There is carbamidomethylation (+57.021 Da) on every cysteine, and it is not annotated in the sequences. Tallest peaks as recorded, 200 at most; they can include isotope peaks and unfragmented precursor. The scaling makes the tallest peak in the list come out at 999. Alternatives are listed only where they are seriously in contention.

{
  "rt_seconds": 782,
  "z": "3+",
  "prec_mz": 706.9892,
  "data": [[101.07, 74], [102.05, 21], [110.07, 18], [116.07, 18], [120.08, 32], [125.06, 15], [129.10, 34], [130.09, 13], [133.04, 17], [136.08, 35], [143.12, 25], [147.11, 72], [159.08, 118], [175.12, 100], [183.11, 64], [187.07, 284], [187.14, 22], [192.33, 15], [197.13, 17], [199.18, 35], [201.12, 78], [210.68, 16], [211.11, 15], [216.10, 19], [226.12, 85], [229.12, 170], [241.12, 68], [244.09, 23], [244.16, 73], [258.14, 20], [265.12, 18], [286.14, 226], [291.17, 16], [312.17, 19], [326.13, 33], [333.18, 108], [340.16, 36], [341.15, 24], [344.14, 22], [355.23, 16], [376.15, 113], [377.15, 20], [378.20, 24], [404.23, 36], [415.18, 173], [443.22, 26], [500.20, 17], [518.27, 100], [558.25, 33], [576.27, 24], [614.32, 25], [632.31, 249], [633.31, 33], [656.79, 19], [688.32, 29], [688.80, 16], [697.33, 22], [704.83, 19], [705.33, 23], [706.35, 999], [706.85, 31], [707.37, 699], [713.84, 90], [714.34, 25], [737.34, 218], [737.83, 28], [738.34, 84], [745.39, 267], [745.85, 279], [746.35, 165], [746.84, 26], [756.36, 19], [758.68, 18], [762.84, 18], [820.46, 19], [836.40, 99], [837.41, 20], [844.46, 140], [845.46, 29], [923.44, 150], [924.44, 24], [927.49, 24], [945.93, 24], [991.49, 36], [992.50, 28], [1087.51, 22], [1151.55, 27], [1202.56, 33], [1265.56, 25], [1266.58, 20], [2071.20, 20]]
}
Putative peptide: DAVEVDPQNCM(+15.99)VLNNAGTR
Match confidence: almost certain, 99%
Alternative assignments: -
Precursor mass error: -0.6 ppm
Cleavages seen: 14 of 18
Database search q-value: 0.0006
Protein match: Protein DD3-3 (DD3-3, Q58A42)
Taxon: Dictyostelium discoideum
Assigned peaks: 101.07 is Q immonium, 102.05 is E immonium, 133.04 is C(cam) immonium, 159.08 is a2, 175.12 is y1, 187.07 is b2, 201.12 is int. VE-CO, 211.11 is int. VE-H2O, 226.12 is int. PQ, 229.12 is int. VE, 258.14 is a3, 286.14 is b3, 326.13 is int. EVD-H2O, 333.18 is y3, 340.16 is int. PQN, 341.15 is int. DPQ, 344.14 is int. EVD, 404.23 is y4, 415.18 is b4, 518.27 is y5, 576.27 is y10++, 632.31 is y6, 633.31 is y6 13C, 688.32 is y12-H2O++, 688.80 is y12-NH3++, 713.84 is y13-CH4SO++, 714.34 is y13-CH4SO++ 13C, 737.34 is y13-NH3++, 745.39 is y7, 745.85 is y13++, 746.35 is y13++ 13C, 844.46 is y8, 845.46 is y8 13C, 991.49 is y9, 992.50 is y9 13C, 1265.56 is y11, 1266.58 is y11 13C

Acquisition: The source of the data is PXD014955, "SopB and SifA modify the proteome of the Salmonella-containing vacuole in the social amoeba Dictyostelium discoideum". The study's record names Dictyostelium discoideum and Salmonella enterica subsp. enterica serovar Typhimurium str. 14028S. Conditions of this sample: fraction: gel slice 1. The peptides come from proteins digested with trypsin. Fragmentation: HCD; instrument: Q Exactive.